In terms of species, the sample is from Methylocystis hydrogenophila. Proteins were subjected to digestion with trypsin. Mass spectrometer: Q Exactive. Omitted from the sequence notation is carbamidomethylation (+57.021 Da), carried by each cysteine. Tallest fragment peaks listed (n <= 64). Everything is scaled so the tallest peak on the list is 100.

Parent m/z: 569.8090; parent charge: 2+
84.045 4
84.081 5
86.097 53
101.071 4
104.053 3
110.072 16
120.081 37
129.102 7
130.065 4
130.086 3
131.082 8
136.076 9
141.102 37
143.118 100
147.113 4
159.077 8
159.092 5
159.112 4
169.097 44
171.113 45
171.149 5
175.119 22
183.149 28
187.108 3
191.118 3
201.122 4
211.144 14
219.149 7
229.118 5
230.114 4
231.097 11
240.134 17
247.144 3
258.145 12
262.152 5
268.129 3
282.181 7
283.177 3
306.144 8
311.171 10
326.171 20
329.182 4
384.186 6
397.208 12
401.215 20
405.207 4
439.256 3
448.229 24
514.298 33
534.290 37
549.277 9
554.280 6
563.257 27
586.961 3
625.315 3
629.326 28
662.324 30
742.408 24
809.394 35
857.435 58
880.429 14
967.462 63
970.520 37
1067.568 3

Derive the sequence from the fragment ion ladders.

Precursor record: m/z 569.8090 | charge 2+ | neutral mass 1137.603 Da.

y series read C-terminus first; origin at water plus a proton (19.018):
y1 175.119: +156.101 = R
y3 401.215: +226.096 = tentatively E + P, order unknown
y4 514.298: +113.083 = L/I
y5 629.326: +115.028 = D
y6 742.408: +113.082 = L/I
y7 857.435: +115.027 = D
y8 970.520: +113.085 = L/I
y9 1067.568: +97.048 = P
What is left from the last y ion to MH+: 71.04 = A

b-ion ladder, read starting at the N-terminus, from a single proton (1.007):
b2 169.097: +168.090 = tentatively A + P, order unknown
b3 282.181: +113.084 = L/I
b4 397.208: +115.027 = D
b6 625.315: +228.107 = tentatively D + L/I, or E + V, or M + P, order unknown

Putting the steps together: APLDLDL(226.096 Da)R. This is not a full sequence. I and L are not distinguished.

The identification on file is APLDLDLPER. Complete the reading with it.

226.096 = PE (calculated 226.095)
Its calculated mass is 1137.603 Da, and the precursor gives 1137.603.

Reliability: secure, 99%
Assigned peaks:
- imm E-H2O, 84.045
- imm L/I, 86.097
- a2+, 141.102
- b2+, 169.097
- y1+, 175.119
- b3+, 282.181
- int. PLD, 326.171
- y3-NH3+, 384.186
- b4+, 397.208
- y3+, 401.215
- int. PLDL, 439.256
- y4+, 514.298
- y9++, 534.290
- int. PLDLD, 554.280
- b6+, 625.315
- y5+, 629.326
- y6+, 742.408
- y7+, 857.435
- y8+, 970.520
- y9+, 1067.568
Probably co-isolated: AVSAFVDWSR, charge 2, m/z 569.29; its peaks: b2+ 171.113, b3+ 258.145, y2+ 262.152, b4+ 329.182, y3+ 448.229, y4+ 563.257, y5+ 662.324, y6+ 809.394, y7+ 880.429, y8+ 967.462